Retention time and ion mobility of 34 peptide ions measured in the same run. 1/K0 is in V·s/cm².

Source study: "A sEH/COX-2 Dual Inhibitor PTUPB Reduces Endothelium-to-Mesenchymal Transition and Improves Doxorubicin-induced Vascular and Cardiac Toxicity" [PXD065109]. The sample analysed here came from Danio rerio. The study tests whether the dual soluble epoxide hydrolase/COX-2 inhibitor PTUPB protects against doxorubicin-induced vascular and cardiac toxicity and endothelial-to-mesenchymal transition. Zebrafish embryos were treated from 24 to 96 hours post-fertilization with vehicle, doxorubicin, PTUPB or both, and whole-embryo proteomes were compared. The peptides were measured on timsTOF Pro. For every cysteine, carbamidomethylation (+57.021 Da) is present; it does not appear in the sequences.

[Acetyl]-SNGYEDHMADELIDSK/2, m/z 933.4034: 58.9 min, 1/K0 1.104
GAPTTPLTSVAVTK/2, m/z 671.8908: 60.9 min, 1/K0 0.917
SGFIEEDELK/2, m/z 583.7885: 62.2 min, 1/K0 0.886
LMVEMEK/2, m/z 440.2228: 62.7 min, 1/K0 0.763
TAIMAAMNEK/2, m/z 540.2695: 61.0 min, 1/K0 0.829
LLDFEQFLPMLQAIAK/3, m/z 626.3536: 69.1 min, 1/K0 0.897
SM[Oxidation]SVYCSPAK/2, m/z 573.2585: 49.6 min, 1/K0 0.834
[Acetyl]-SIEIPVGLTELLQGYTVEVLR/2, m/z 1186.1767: 68.4 min, 1/K0 1.396
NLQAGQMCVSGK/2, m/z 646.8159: 51.7 min, 1/K0 0.920
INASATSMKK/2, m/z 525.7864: 18.8 min, 1/K0 0.824
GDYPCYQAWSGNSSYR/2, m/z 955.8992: 55.6 min, 1/K0 1.079
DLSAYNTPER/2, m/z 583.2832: 49.8 min, 1/K0 0.847
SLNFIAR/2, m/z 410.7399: 67.1 min, 1/K0 0.754
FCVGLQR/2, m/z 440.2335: 63.9 min, 1/K0 0.769
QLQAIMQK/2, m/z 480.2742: 57.0 min, 1/K0 0.796
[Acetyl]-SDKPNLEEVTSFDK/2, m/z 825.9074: 60.1 min, 1/K0 1.031
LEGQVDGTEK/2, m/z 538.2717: 19.0 min, 1/K0 0.806
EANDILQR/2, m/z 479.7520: 52.5 min, 1/K0 0.806
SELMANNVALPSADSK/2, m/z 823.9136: 57.7 min, 1/K0 1.025
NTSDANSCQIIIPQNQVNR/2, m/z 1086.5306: 52.1 min, 1/K0 1.162
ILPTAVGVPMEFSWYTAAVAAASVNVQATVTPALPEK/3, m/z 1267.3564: 67.9 min, 1/K0 1.373
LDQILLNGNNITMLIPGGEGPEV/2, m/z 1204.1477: 66.7 min, 1/K0 1.260
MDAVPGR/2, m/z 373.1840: 21.3 min, 1/K0 0.722
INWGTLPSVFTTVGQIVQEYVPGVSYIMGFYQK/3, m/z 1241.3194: 70.1 min, 1/K0 1.138
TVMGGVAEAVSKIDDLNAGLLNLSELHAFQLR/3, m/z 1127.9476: 70.0 min, 1/K0 1.211
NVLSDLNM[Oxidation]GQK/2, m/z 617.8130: 59.1 min, 1/K0 0.889
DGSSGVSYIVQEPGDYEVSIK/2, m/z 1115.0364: 59.5 min, 1/K0 1.175
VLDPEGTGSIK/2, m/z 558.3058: 53.0 min, 1/K0 0.850
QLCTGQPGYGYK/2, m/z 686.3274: 52.0 min, 1/K0 0.934
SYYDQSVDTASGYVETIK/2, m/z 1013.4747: 57.6 min, 1/K0 1.120
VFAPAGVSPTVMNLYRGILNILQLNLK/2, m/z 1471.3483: 70.1 min, 1/K0 1.408
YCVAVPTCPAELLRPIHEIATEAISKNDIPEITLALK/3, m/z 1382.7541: 70.0 min, 1/K0 1.248
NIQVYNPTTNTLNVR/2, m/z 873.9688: 62.5 min, 1/K0 1.060
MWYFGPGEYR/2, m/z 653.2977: 67.4 min, 1/K0 0.917